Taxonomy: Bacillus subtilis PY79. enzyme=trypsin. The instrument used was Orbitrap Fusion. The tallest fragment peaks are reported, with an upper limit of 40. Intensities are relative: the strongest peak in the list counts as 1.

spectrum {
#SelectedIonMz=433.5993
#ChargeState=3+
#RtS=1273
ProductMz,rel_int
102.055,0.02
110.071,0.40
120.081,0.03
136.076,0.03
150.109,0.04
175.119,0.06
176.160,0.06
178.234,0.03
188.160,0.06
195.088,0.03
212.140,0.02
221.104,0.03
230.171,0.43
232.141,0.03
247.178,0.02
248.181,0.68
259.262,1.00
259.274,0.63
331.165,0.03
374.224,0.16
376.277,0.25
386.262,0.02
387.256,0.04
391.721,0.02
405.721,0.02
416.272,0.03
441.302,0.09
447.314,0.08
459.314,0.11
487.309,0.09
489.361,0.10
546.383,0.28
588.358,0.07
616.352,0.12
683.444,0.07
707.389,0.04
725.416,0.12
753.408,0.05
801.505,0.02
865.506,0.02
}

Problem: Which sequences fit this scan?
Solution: [TMT6plex]-GSIEHGLK[TMT6plex] (99%)

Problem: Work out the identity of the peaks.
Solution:
y1: 376.277
y2: 489.361
y3: 546.383
y4: 683.444
b2: 374.224
b3: 487.309
b4: 616.352
b5: 753.408
b6(2+): 405.721
a3: 459.314
a4: 588.358
a5: 725.416
E immonium: 102.055
H immonium: 110.071
tag ion: 230.171

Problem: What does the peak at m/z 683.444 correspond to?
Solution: Ion y4 is the peak at m/z 683.444: the last 4 residues (HGLK), charge 1+.